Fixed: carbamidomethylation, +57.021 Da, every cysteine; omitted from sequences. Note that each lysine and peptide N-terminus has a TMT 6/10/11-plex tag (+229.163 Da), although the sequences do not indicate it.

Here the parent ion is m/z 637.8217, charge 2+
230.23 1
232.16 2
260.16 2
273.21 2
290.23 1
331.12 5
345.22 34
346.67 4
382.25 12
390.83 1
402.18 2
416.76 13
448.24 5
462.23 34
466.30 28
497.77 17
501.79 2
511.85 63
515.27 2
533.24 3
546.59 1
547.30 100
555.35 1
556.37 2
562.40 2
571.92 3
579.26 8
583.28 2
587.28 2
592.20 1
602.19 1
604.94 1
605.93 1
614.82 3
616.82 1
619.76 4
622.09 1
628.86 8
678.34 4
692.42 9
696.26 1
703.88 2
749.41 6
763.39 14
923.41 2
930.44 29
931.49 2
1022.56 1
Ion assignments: 930.44 = y8 | 345.22 = b1 +D | 579.26 = b3 +PH | 692.42 = b4 +L | 346.67 = b4++ | 763.39 = b5 +A | 382.25 = b5++ | 923.41 = b6 +C | 462.23 = b6++ | 511.85 = b7++ +V | 547.30 = b8++ +A | 678.34 = y6-H2O | 628.86 = p-H2O++ | 931.49 = y8 isotope
Best hit: DPHLACVAY
Confidence: almost certain, 99%
Other possibilities: none
Monoisotopic mass: 1273.6328 Da | Error: -3.1 ppm | Explained intensity: 73% | Observed mass: 1273.629 Da | Peptide ends: one end was not made by the enzyme | Order not fixed by the main ion series: P2-H3

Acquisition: The sample derives from Rattus norvegicus. The protease here was trypsin. Setup: Orbitrap Fusion Lumos, CID. Fragment m/z values are accurate only to about 0.5.